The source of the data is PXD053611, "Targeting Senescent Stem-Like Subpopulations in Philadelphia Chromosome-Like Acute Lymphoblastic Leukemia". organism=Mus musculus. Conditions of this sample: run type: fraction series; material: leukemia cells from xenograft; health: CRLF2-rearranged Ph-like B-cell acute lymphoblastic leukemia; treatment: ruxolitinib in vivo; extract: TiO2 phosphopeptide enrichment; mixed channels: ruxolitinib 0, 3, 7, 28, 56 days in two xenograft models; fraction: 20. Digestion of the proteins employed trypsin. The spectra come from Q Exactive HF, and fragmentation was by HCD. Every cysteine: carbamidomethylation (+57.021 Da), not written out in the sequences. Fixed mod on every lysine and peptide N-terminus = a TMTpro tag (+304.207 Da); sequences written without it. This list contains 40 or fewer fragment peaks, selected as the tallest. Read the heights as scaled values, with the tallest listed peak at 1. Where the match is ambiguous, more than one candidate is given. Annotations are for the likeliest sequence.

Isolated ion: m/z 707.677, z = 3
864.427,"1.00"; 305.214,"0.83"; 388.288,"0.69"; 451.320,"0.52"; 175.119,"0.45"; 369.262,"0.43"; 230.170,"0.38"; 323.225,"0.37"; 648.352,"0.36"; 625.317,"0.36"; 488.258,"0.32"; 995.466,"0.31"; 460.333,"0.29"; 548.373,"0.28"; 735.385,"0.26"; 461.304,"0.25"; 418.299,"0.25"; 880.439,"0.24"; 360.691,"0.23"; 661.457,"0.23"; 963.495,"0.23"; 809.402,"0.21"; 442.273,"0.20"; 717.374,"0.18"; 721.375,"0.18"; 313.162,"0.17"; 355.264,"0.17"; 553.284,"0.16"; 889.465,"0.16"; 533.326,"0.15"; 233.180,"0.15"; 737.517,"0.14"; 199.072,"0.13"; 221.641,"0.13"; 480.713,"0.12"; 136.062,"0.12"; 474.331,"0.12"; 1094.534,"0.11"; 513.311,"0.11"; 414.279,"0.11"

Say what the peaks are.
175.119 y1 +R
488.258 y5
625.317 y6 +H
313.162 y6^2
418.299 b1 +I
533.326 b2 +D
648.352 b3 +D
735.385 b4 +S
864.427 b5 +E
963.495 b6 +V
809.402 y8-64
880.439 y9-64
995.466 y10-64
1094.534 y11-64
717.374 b4-18
305.214 tag ion

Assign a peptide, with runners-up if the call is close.
  IDDSEVVDATM(+15.99)HGNAAR [0.99]